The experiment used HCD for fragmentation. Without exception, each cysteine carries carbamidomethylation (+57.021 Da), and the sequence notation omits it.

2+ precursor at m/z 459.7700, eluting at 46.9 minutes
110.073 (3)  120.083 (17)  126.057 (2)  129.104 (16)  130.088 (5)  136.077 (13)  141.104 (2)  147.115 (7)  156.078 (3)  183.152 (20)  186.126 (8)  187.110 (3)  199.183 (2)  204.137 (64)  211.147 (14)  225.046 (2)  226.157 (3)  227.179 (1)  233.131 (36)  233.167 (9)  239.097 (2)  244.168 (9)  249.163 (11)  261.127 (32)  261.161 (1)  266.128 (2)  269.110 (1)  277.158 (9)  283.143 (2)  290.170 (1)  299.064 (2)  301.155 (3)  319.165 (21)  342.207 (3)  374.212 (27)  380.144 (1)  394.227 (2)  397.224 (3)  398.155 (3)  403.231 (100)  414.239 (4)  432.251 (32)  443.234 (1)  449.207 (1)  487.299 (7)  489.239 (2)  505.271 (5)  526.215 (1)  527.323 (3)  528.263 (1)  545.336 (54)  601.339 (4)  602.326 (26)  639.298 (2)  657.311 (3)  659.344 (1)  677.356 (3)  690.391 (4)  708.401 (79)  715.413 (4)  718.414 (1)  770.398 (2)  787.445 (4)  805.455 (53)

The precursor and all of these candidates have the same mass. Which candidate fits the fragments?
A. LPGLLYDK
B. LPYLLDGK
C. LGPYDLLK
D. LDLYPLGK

LPYLLDGK (B). Matching the b and y ions to the spectrum gives 5 for A, 12 for B, 4 for C and 8 for D.

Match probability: 99%
Assigned peaks:
y1-H2O 129.104
y1-NH3 130.088
immonium Y 136.077
y1 147.115
a2 183.152
y2-H2O 186.126
y2-NH3 187.110
int(LL-CO) 199.183
y2 204.137
b2 211.147
int(LL) 227.179
int(PY-CO) 233.131
int(YL-CO) 249.163
int(PY) 261.127
int(YL) 277.158
y3-H2O 301.155
y3 319.165
int(LLD) 342.207
b3 374.212
y7-H2O^2 394.227
y7^2 403.231
y4-H2O 414.239
y4 432.251
b4 487.299
int(YLLD) 505.271
y5-H2O 527.323
y5 545.336
int(PYLLD) 602.326
int(PYLLDG) 659.344
y6-H2O 690.391
y6 708.401
b6 715.413
y7-H2O 787.445
y7 805.455